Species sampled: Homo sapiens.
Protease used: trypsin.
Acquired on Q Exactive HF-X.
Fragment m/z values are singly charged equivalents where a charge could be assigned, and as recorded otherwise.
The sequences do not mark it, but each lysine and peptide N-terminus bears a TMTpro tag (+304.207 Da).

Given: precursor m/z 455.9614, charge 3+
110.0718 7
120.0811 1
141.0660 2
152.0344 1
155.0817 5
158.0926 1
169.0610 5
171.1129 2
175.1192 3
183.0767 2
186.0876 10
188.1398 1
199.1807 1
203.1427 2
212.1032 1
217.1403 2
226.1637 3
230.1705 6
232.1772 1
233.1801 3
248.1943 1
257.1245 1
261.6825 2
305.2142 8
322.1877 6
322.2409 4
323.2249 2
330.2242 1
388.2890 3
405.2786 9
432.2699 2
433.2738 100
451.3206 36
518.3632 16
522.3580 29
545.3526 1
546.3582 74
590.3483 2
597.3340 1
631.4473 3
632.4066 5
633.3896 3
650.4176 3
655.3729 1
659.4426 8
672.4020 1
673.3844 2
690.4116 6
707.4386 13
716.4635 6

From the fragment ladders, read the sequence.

The precursor ion (m/z 455.9614, charge 3+) has a neutral mass of 1364.862 Da.

Beginning at water plus a proton (19.018), read the y ions from the C-terminus:
y1 451.3206: +432.3028 = K(+304.21)
y2 522.3580: +71.0374 = A
y3 650.4176: +128.0596 = Q
y4 707.4386: +57.0210 = G
Gap between the last y ion and the whole peptide (MH+): 658.43 = an unresolved gap

With a proton (1.007) as the starting point, the b ladder from the N-terminus reads:
b1 433.2738: +432.2665 = Q with the terminal +304.21
b2 546.3582: +113.0844 = L/I
b3 659.4426: +113.0844 = L/I
b4 716.4635: +57.0209 = G
Last b -> MH+ - H2O (whole peptide): 631.40 = an unresolved gap

Spectrum assigned to QIIGQAK (calc. 1364.864 Da). The steps do not tell L from I, so the letters chosen there are not shown by the ladders.

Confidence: 99%
Peak labels:
mz,ion
158.0926,internal GQ-CO
171.1129,internal IG
186.0876,internal GQ
226.1637,y1²⁺
257.1245,internal GQA
261.6825,y2²⁺
305.2142,intact tag
405.2786,a1
433.2738,b1
451.3206,y1
518.3632,a2
522.3580,y2
546.3582,b2
631.4473,a3
632.4066,y3-H2O
633.3896,y3-NH3
650.4176,y3
659.4426,b3
690.4116,y4-NH3
707.4386,y4
716.4635,b4